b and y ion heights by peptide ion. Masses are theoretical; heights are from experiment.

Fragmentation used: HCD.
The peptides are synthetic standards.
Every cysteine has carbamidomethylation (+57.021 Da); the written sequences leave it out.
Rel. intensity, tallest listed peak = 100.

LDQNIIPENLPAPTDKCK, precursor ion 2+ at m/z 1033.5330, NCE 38
229.118   12 "b2"; 307.143   19 "y2"; 357.177   32 "b3";
435.238   28 "y3"; 471.220   90 "b4"; 550.265   18 "y4";
584.304   49 "b5"; 651.313   2 "y5"; 685.343   2 "y12^2";
697.388   5 "b6"; 748.366   100 "y6"; 819.403   9 "y7";
916.456   80 "y8"; 1029.540   11 "y9"; 1143.583   6 "y10";
1369.678   46 "y12"; 1482.762   7 "y13"

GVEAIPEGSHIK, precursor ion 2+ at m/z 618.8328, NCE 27
157.097   8 "b2"; 286.140   9 "b3"; 357.177   47 "b4";
384.206   5 "y7^2"; 440.748   1 "y8^2"; 470.261   18 "b5";
540.788   4 "y10^2"; 541.309   2 "y5"; 670.352   1 "y6";
767.405   100 "y7"; 880.489   7 "y8"; 951.526   5 "y9";
1080.568   3 "y10"

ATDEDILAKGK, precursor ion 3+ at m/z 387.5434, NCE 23
173.092   18 "b2"; 204.134   6 "y2"; 258.679   3 "y5^2";
288.119   1 "b3"; 315.221   5 "y6^2"; 332.229   5 "y3";
372.734   4 "y7^2"; 403.266   19 "y4"; 437.256   13 "y8^2";
494.769   100 "y9^2"; 516.350   24 "y5"; 532.189   4 "b5";
545.293   52 "y10^2"; 629.434   8 "y6"; 645.273   2 "b6";
744.461   13 "y7"; 873.504   4 "y8"

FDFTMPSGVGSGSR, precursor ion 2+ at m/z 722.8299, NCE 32
175.119   1 "y1"; 263.103   13 "b2"; 402.204   6 "y9^2";
410.171   4 "b3"; 463.226   5 "y5"; 467.724   2 "y10^2";
511.219   5 "b4"; 619.316   3 "y7"; 642.259   1 "b5";
706.348   5 "y8"; 803.401   100 "y9"; 934.441   15 "y10";
1035.489   11 "y11"; 1182.557   3 "y12"

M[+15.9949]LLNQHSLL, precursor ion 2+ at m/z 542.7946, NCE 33
132.102   28 "y1"; 245.186   15 "y2"; 261.127   100 "b2";
374.211   63 "b3"; 377.189   15 "b6^2"; 420.705   59 "b7^2";
469.277   60 "y4"; 597.336   23 "y5"; 616.312   19 "b5";
711.378   66 "y6"; 824.462   77 "y7"; 840.403   22 "b7";
937.547   18 "y8"

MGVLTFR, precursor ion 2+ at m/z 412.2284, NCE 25
175.119   4 "y1"; 189.069   34 "b2"; 288.138   23 "b3";
318.197   2 "y5^2"; 322.187   5 "y2"; 423.235   34 "y3";
536.319   73 "y4"; 635.388   26 "y5"; 692.409   100 "y6"

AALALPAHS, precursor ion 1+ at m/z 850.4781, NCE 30
243.109   33 "y2"; 256.166   24 "b3"; 314.146   5 "y3";
327.203   38 "b4"; 411.199   100 "y4"; 440.287   8 "b5";
524.283   12 "y5"; 537.340   3 "b6"; 595.320   5 "y6";
608.377   2 "b7"; 708.404   1 "y7"; 745.436   7 "b8"

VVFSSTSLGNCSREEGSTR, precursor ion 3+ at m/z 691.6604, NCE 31
175.119   2 "y1"; 199.144   20 "b2"; 346.213   2 "b3";
420.220   3 "y4"; 549.263   1 "y5"; 598.260   2 "y10^2";
626.770   12 "y11^2"; 683.312   7 "y12^2"; 726.828   16 "y13^2";
777.352   16 "y14^2"; 820.868   25 "y15^2"; 855.891   4 "b16^2";
864.384   43 "y16^2"; 937.919   100 "y17^2"; 987.453   6 "y18^2"

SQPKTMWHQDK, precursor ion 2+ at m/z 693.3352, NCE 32
147.113   4 "y1"; 216.098   48 "b2"; 262.140   6 "y2";
390.198   8 "y3"; 473.216   3 "y7^2"; 527.257   15 "y4";
537.263   11 "y8^2"; 542.293   3 "b5"; 585.790   100 "y9^2";
620.282   5 "b10^2"; 713.337   13 "y5"; 844.377   11 "y6";
945.425   36 "y7"; 996.472   6 "b8"; 1073.520   10 "y8";
1170.572   74 "y9"